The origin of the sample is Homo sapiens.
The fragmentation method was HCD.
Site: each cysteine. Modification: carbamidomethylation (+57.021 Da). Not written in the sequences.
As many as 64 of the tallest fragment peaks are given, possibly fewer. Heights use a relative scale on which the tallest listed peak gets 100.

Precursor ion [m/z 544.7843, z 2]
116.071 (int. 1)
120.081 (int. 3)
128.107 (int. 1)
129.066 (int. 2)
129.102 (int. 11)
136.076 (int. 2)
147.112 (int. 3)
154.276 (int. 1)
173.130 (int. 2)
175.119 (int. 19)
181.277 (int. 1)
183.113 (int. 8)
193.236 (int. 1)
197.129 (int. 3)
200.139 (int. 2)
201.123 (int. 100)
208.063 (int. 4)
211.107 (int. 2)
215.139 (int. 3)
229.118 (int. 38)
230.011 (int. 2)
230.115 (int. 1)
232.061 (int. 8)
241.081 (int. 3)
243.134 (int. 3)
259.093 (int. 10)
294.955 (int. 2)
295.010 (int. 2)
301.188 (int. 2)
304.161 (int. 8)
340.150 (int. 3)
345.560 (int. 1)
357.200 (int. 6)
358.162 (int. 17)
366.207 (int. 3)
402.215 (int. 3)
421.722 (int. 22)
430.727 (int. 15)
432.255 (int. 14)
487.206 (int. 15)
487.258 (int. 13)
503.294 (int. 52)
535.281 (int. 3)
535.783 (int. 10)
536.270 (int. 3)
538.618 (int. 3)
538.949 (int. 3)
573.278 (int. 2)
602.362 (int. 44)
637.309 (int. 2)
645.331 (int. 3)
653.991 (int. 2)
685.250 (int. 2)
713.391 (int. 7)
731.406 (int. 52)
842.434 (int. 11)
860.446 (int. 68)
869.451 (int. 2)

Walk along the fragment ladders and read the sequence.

Precursor at m/z 544.7843 and 2+, hence neutral mass 1087.554 Da.

The y ions, taken from the C-terminus, build up from water plus a proton (19.018):
y1 175.119: +156.101 = R
y2 304.161: +129.042 = E
y3 432.255: +128.094 = K
y4 503.294: +71.039 = A
y5 602.362: +99.068 = V
y6 731.406: +129.044 = E
y7 860.446: +129.040 = E
Subtract the last y ion from the whole peptide (MH+): 228.12 = perhaps D + L/I, or E + V (order unknown)

Beginning at a proton (1.007), read the b ions from the N-terminus:
b2 229.118: +228.111 = perhaps D + L/I, or E + V, or M + P (order unknown)
b3 358.162: +129.044 = E
b4 487.206: +129.044 = E

Together the steps give {228.111}EEVAKER, with each open stretch written as its mass.

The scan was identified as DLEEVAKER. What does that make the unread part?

228.111 Da is DL, whose residues add up to 228.111.
Its calculated mass is 1087.551 Da, and the precursor gives 1087.554.

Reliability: 99%
Fragment matches: 175.119 is y1 | 304.161 is y2 | 432.255 is y3 | 503.294 is y4 | 602.362 is y5 | 731.406 is y6 | 366.207 is y6^2 | 860.446 is y7 | 430.727 is y7^2 | 229.118 is b2 | 358.162 is b3 | 487.206 is b4 | 713.391 is y6-H2O | 357.200 is y6-H2O^2 | 842.434 is y7-H2O | 421.722 is y7-H2O^2 | 211.107 is b2-H2O | 340.150 is b3-H2O | 201.123 is a2 | 535.783 is precursor-H2O^2 | 536.270 is precursor-NH3^2 | 200.139 is int AK | 215.139 is int LE-CO | 241.081 is int EE-H2O | 243.134 is int LE | 259.093 is int EE